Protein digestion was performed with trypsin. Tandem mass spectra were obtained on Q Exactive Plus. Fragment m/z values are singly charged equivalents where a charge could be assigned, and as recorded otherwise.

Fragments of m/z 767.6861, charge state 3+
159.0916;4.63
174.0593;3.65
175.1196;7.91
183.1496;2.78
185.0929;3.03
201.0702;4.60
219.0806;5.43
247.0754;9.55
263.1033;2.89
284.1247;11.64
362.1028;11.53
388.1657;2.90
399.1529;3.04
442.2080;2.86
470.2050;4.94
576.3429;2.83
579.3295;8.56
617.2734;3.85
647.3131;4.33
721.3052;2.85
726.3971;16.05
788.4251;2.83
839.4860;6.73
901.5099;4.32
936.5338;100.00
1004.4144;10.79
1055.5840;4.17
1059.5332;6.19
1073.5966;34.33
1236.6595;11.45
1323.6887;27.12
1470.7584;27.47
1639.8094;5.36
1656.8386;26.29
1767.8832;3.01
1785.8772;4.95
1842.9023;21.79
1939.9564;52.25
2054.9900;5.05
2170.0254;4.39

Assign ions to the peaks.
159.0916	imm. W
175.1196	y1
219.0806	a2
247.0754	b2
284.1247	internal PGE
362.1028	b3
388.1657	internal SYH
399.1529	internal DPGE
470.2050	internal PGEW
579.3295	y5
617.2734	internal PGEWF
726.3971	y6
839.4860	y7
936.5338	y8
1055.5840	y9-H2O
1073.5966	y9
1236.6595	y10
1323.6887	y11
1470.7584	y12
1639.8094	y13-NH3
1656.8386	y13
1767.8832	y14-H2O
1785.8772	y14
1842.9023	y15
1939.9564	y16
2054.9900	y17
2170.0254	y18

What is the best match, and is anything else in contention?
MDDPGEWFSYHPLFGSFLR, firm, 99%

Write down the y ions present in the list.
y1, y5, y6, y7, y8, y9, y10, y11, y12, y13, y14, y15, y16, y17 and y18.

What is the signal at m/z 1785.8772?
m/z 1785.8772 corresponds to y14, i.e. the last 14 residues (EWFSYHPLFGSFLR), charge 1+.

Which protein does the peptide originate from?
HTH-type transcriptional regulator MalT (malT, A0A156ZUZ5), residues 311 to 329.

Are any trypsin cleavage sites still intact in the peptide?
There are none.